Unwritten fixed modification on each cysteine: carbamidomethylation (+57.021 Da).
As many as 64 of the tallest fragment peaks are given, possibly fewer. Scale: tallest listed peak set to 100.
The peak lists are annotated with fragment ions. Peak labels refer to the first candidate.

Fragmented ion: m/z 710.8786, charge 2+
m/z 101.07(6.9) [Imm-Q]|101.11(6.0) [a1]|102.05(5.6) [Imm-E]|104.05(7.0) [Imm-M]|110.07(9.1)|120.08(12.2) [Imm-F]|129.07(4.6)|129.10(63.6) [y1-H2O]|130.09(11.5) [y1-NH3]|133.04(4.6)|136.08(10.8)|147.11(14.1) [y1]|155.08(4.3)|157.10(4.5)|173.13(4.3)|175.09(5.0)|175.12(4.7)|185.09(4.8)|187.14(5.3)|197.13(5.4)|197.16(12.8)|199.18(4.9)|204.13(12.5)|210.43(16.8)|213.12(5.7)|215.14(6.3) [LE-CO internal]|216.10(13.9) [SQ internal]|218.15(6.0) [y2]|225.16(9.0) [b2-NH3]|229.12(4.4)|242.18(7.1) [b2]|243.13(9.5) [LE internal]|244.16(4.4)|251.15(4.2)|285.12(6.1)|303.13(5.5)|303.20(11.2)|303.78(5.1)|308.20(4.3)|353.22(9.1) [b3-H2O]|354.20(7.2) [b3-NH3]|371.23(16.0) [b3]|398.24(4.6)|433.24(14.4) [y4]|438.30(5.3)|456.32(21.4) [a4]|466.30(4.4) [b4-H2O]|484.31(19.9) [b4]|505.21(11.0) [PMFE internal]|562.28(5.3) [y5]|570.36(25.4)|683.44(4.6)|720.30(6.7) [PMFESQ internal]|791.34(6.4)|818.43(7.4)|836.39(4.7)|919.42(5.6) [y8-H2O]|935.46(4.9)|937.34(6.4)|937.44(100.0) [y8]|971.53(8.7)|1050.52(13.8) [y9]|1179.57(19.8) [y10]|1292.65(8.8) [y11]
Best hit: KLEIPMFESQAK
P(correct): 99%
PTMs: none
Molecular formula: C64H105N15O19S
Theoretical neutral mass: 1419.7432 Da
Mass error: -0.4 ppm
Share of listed intensity explained: 64%
Bond coverage: 8 of 11
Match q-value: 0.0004

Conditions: Species sampled: Actinia fragacea. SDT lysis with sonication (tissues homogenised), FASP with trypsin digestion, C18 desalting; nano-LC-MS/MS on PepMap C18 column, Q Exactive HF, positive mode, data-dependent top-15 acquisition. Sample details: extract: SDT buffer protein extract, trypsin digest. Enzyme used for proteolysis: trypsin. Which instrument and fragmentation? Q Exactive HF and HCD.